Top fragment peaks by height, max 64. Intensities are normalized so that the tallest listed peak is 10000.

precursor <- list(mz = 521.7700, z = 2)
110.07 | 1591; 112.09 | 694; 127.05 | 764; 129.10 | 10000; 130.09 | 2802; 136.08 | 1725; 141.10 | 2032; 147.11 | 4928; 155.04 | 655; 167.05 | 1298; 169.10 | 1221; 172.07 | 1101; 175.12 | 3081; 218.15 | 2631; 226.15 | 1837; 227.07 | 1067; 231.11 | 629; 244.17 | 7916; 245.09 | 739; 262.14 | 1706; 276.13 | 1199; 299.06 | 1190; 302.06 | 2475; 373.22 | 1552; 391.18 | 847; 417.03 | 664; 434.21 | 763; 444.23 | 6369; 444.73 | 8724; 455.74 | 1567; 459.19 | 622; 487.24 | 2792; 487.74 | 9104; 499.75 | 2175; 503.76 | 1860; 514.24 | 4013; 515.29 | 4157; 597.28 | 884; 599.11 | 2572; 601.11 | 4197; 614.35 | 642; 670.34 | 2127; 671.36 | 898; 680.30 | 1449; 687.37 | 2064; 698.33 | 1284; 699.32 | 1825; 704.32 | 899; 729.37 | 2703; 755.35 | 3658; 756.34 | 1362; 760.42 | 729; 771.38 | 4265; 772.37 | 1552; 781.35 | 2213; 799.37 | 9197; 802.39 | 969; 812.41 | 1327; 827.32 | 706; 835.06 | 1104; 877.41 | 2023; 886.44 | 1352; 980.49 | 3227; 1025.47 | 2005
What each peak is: 112.09 is imm(R-NH3); 129.10 is y1-H2O; 130.09 is y1-NH3; 136.08 is imm(Y); 147.11 is y1; 226.15 is y2-H2O; 244.17 is y2; 391.18 is b6-H2O 2+; 434.21 is b3; 597.28 is b4; 698.33 is b5; 771.38 is a6; 781.35 is b6-H2O; 799.37 is b6; 886.44 is y7
Top candidate: RYNYTTPK
How sure: 99%
Chemical formula: C47H71N13O14
Intensity explained: 33%
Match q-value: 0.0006
Observed mass: 1041.525 Da

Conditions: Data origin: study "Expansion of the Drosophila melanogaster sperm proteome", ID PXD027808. The sample derives from Drosophila melanogaster. Sample details: strain: w1118; material: sperm from seminal vesicles; time: 7 days old; medium: cornmeal medium. The protease used was trypsin. Mass spectrometer: Q Exactive.